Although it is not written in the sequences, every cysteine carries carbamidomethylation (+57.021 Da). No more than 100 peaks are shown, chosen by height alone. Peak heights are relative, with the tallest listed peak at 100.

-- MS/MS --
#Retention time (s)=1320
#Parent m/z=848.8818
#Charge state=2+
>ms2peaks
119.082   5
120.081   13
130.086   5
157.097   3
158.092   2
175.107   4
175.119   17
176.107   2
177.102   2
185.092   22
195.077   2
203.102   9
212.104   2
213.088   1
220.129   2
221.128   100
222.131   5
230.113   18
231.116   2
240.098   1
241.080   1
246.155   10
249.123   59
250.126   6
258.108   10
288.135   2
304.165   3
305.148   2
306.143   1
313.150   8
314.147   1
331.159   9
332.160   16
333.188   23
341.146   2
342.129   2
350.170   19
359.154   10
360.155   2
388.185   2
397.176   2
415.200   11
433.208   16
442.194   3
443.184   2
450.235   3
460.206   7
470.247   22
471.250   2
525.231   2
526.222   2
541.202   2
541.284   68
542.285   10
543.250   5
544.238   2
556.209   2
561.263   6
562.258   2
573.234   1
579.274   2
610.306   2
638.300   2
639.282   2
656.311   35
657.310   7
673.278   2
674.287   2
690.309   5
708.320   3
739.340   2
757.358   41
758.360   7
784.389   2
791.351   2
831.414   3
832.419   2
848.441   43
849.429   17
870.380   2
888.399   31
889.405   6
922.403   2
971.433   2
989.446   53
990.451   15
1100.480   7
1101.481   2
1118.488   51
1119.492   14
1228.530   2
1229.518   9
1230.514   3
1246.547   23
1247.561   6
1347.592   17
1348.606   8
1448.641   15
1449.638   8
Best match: TFTTQETMTN[Deamidated]AHSAR - very high, 99%
Formula: C69H109N21O27S; Monoisotopic mass: 1695.7522 Da; Precursor error: -1.9 ppm; Intensity explained: 86%; Protein's organism: Escherichia coli
Fragment annotation:
120.08,imm F
158.09,y1-NH3
175.11,int(TT-CO)
175.12,y1
185.09,int(TT-H2O)
203.10,int(TT)
212.10,int(TQ-H2O)
221.13,a2
222.13,a2 isotope
230.11,int(TQ)
231.12,int(TQ) isotope
240.10,int(QE-H2O)
246.16,y2
249.12,b2
250.13,b2 isotope
258.11,int(QE)
313.15,int(TTQ-H2O)
331.16,int(TTQ)
332.16,b3-H2O
333.19,y3
341.15,int(TQE-H2O)
350.17,b3
359.15,int(TQE)
360.16,int(TQE) isotope
433.21,b4-H2O
460.21,int(TTQE)
470.25,y4
471.25,y4 isotope
541.28,y5
542.29,y5 isotope
561.26,b5-H2O
579.27,b5
638.30,y6-H2O
639.28,y6-NH3
656.31,y6
657.31,y6 isotope
690.31,b6-H2O
708.32,b6
739.34,y7-H2O
757.36,y7
758.36,y7 isotope
791.35,b7-H2O
870.38,y8-H2O
888.40,y8
889.41,y8 isotope
922.40,b8-H2O
971.43,y9-H2O
989.45,y9
990.45,y9 isotope
1100.48,y10-H2O
1101.48,y10-H2O isotope
1118.49,y10
1119.49,y10 isotope
1228.53,y11-H2O
1229.52,y11-NH3
1230.51,y11-NH3 isotope
1246.55,y11
1247.56,y11 isotope
1347.59,y12
1348.61,y12 isotope
1448.64,y13
1449.64,y13 isotope

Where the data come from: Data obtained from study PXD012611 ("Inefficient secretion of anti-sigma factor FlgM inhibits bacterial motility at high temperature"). The sample under study is from Escherichia coli. Sample conditions: run type: fraction series; material: cells; pool: peptides of all growth temperatures (37°C and 42°C); extract: high pH reversed-phase peptide fraction. Peptides were produced with trypsin as the protease. Data were collected on Q Exactive.